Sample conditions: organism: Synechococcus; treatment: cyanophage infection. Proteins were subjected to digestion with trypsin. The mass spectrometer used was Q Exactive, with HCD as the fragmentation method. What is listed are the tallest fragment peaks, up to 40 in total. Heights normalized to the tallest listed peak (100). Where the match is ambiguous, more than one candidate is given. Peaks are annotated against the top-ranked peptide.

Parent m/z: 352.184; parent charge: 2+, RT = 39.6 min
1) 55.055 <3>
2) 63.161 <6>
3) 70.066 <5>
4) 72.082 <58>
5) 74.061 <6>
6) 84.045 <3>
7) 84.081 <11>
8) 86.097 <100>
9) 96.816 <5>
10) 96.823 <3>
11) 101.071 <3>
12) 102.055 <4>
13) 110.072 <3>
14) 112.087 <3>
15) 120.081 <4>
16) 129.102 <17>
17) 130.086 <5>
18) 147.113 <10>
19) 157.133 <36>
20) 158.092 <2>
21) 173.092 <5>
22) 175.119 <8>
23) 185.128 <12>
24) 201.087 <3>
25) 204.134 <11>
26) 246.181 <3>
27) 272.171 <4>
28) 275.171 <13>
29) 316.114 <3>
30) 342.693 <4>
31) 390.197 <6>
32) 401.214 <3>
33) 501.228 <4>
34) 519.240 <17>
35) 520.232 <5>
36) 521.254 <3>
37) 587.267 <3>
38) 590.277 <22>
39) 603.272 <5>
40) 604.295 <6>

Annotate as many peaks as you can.
147.113 (y1) | 204.134 (y2) | 275.171 (y3) | 390.197 (y4) | 519.240 (y5) | 590.277 (y6) | 185.128 (b2) | 129.102 (y1-H2O) | 130.086 (y1-NH3) | 501.228 (y5-H2O) | 157.133 (a2) | 173.092 (int. AE-CO) | 201.087 (int. AE) | 316.114 (int. AED) | 84.045 (imm E-H2O) | 84.081 (imm K-NH3) | 86.097 (imm L/I) | 102.055 (imm E)

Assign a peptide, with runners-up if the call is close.
LAEDAGK (99%)

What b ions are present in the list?
b2.

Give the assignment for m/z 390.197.
What appears at m/z 390.197 is y4, namely the last 4 residues (DAGK), charge 1+.

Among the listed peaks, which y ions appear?
y1, y2, y3, y4, y5 and y6.

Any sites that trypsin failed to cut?
No.